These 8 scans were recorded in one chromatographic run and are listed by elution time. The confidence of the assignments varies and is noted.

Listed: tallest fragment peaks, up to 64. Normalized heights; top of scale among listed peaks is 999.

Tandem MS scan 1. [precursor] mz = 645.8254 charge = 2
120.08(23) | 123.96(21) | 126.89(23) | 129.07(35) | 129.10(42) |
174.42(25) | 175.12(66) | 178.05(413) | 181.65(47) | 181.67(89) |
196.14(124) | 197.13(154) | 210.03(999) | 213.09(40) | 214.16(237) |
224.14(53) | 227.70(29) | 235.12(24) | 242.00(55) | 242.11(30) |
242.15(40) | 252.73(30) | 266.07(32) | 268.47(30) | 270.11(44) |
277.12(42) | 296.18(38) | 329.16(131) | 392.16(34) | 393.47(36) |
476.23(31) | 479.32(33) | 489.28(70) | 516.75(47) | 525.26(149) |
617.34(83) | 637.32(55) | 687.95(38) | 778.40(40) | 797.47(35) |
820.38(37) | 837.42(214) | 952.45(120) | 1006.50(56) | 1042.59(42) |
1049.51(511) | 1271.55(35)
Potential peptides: {"QLPDGYQTVNR": 0.99}
Assignments: 1049.51 -> y9 | 214.16 -> a2 | 837.42 -> y7 | 525.26 -> y9++ | 952.45 -> y8 | 617.34 -> y5 | 489.28 -> y4 | 175.12 -> y1 | 637.32 -> p-NH3++ | 224.14 -> b2-H2O | 516.75 -> y9-NH3++ | 270.11 -> int(PDG) | 242.15 -> b2

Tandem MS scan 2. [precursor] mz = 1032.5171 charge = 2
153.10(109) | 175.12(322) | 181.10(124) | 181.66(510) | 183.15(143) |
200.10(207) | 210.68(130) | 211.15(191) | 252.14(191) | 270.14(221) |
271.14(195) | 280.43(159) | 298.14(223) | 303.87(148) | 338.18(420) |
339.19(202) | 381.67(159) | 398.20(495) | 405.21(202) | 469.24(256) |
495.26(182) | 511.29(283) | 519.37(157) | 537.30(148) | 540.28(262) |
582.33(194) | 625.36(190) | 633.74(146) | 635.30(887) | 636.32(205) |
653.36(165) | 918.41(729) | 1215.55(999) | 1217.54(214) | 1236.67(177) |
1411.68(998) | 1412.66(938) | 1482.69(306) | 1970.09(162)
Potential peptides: {"LPTAQAAPVPAEPADTETER": 0.90}
Assignments: 1215.55 -> y11 | 1411.68 -> y13 | 635.30 -> y5 | 918.41 -> y8 | 398.20 -> int(PTAQ) | 175.12 -> y1 | 1482.69 -> y14 | 511.29 -> b5 | 540.28 -> int(PTAQAA) | 469.24 -> int(PTAQA) | 298.14 -> int(PAE) | 270.14 -> int(PTA) | 200.10 -> int(AQ) | 405.21 -> y3 | 271.14 -> int(AQA) | 582.33 -> b6 | 211.15 -> b2 | 252.14 -> int(PTA-H2O) | 653.36 -> b7 | 183.15 -> a2

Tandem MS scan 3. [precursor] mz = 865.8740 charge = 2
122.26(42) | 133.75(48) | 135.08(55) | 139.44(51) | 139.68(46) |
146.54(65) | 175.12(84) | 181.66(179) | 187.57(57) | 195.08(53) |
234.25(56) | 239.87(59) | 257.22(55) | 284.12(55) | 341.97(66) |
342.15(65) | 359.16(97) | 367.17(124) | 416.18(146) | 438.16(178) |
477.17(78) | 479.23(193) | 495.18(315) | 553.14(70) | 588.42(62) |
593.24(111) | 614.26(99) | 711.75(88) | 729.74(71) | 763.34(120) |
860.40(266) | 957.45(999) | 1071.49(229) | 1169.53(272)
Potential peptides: {"EPDGGGFNPPGIEC(cam)ER": 0.90}
Assignments: 957.45 -> y8 | 495.18 -> b6-H2O | 860.40 -> y7 | 1071.49 -> y9 | 479.23 -> y8++ | 438.16 -> b5-H2O | 763.34 -> y6 | 593.24 -> y4 | 175.12 -> y1

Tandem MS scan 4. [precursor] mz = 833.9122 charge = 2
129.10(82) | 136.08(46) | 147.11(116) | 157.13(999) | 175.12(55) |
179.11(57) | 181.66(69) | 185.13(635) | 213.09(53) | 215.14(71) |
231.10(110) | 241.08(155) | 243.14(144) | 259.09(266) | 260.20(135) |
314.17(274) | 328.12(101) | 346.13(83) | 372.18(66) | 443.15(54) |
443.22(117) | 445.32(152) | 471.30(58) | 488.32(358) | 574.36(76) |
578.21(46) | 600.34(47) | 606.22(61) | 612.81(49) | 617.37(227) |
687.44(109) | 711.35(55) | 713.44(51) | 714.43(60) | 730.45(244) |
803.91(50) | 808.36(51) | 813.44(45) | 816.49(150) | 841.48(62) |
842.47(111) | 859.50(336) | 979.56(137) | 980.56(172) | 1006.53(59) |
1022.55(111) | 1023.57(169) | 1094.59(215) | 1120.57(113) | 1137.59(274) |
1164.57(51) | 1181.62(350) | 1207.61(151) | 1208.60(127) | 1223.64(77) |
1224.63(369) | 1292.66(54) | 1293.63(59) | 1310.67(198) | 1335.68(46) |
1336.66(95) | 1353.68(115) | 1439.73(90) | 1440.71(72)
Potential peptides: {"LAEERGAFPAFTDSR": 0.40, "HGAERM(ox)TRVSFGFR": 0.10}
The fragments do not clearly separate these candidates.
Assignments (top candidate): 157.13 -> a2 | 185.13 -> b2 | 1224.63 -> y11 | 314.17 -> b3 | 1207.61 -> y11-NH3 | 443.22 -> b4 | 1353.68 -> y12 | 1336.66 -> y12-NH3 | 175.12 -> y1 | 612.81 -> y11++ | 1335.68 -> y12-H2O

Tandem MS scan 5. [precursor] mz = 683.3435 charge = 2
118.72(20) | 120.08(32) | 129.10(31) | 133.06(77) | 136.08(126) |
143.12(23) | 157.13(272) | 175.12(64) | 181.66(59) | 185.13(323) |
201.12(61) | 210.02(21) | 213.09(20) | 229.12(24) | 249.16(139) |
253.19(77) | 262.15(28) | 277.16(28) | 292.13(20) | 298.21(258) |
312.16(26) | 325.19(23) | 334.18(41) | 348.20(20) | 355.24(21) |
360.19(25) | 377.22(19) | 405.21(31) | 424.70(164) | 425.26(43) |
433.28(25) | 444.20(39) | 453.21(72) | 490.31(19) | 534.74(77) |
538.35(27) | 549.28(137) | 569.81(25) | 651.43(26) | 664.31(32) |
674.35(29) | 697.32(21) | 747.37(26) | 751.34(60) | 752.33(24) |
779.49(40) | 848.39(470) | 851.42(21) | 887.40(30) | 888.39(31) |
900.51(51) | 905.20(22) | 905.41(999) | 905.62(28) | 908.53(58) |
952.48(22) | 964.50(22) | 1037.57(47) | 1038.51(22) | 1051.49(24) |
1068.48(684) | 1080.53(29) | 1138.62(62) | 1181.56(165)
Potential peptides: {"ALLYGPSDTWSR": 0.99}
Assignments: 905.41 -> y8 | 1068.48 -> y9 | 848.39 -> y7 | 185.13 -> b2 | 157.13 -> a2 | 298.21 -> b3 | 1181.56 -> y10 | 424.70 -> y7++ | 249.16 -> int(LY-CO) | 549.28 -> y4 | 136.08 -> Imm-Y | 534.74 -> y9++ | 453.21 -> y8++ | 175.12 -> y1 | 751.34 -> y6 | 334.18 -> int(LYG) | 444.20 -> y8-H2O++ | 664.31 -> y5 | 888.39 -> y8-NH3 | 887.40 -> y8-H2O | 262.15 -> y2 | 277.16 -> int(LY)
Further peaks fit a co-eluting peptide: DLTEEQLIHLR (2+, m/z 683.87): 229.12 -> b2 | 425.26 -> y3 | 538.35 -> y4 | 651.43 -> y5 | 779.49 -> y6 | 908.53 -> y7 | 1138.62 -> y9

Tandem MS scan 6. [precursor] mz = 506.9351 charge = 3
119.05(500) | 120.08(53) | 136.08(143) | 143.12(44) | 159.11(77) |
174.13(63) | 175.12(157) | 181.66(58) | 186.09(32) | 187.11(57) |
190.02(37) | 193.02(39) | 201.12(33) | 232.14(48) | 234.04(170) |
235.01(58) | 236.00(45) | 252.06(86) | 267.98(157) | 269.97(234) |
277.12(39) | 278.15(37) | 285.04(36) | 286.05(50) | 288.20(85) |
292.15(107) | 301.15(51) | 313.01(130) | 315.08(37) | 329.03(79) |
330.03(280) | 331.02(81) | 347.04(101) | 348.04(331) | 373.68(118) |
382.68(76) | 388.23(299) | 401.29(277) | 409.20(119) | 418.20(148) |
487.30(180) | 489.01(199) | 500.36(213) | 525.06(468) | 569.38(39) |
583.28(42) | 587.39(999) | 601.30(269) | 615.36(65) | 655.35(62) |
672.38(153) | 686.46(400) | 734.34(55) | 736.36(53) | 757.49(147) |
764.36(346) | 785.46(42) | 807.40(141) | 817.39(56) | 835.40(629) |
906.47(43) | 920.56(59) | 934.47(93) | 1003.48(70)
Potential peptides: {"LSEFEQLGQVGVGR": 0.90}
Assignments: 388.23 -> y4 | 487.30 -> y5 | 175.12 -> y1 | 672.38 -> y7 | 615.36 -> y6 | 655.35 -> y7-NH3 | 734.34 -> b6 | 120.08 -> Imm-F | 232.14 -> y2 | 785.46 -> y8 | 201.12 -> b2

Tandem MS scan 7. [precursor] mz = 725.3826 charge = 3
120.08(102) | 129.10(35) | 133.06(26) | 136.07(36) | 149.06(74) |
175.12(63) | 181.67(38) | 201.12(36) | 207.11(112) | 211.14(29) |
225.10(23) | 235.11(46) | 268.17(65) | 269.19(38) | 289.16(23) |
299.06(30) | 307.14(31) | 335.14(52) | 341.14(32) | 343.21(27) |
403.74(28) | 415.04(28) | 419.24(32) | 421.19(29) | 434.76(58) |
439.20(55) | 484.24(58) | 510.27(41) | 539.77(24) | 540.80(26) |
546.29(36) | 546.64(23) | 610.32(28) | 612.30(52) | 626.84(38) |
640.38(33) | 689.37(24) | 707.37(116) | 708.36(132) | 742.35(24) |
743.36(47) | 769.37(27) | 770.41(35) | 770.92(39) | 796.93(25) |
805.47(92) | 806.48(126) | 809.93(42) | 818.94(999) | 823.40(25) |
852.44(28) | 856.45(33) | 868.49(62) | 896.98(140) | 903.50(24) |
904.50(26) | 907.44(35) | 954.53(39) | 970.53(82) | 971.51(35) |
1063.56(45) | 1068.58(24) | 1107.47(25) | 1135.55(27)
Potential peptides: {"SFFGVPSSITAPDGRPVNAVR": 0.90}
Assignments: 818.94 -> y16++ | 896.98 -> y18++ | 207.11 -> a2 | 120.08 -> Imm-F | 970.53 -> y19++ | 175.12 -> y1 | 868.49 -> y8 | 434.76 -> y8++ | 439.20 -> b4 | 235.11 -> b2 | 1063.56 -> y10-NH3 | 809.93 -> y16-H2O++ | 626.84 -> y12++ | 201.12 -> int(SI) | 770.41 -> y15++ | 341.14 -> int(APDG) | 421.19 -> b4-H2O | 540.80 -> y10++

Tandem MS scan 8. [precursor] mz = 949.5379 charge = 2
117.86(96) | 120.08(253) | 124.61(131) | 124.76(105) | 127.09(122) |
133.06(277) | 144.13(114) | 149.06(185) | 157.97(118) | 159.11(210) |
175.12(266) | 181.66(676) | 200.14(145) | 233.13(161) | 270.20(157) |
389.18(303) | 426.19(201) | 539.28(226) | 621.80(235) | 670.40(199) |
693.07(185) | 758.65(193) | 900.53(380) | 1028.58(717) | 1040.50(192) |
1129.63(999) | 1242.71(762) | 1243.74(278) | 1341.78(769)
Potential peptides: {"LADGTVVITGATGAVGGVLAR": 0.90}
Assignments: 1129.63 -> y13 | 1341.78 -> y15 | 1242.71 -> y14 | 1028.58 -> y12 | 900.53 -> y10 | 175.12 -> y1 | 539.28 -> b6-H2O

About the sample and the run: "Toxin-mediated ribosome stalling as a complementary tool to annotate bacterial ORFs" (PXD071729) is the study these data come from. The sample comes from Mycobacterium tuberculosis H37Rv. Proteins were digested with trypsin. MS/MS acquired on Orbitrap Eclipse.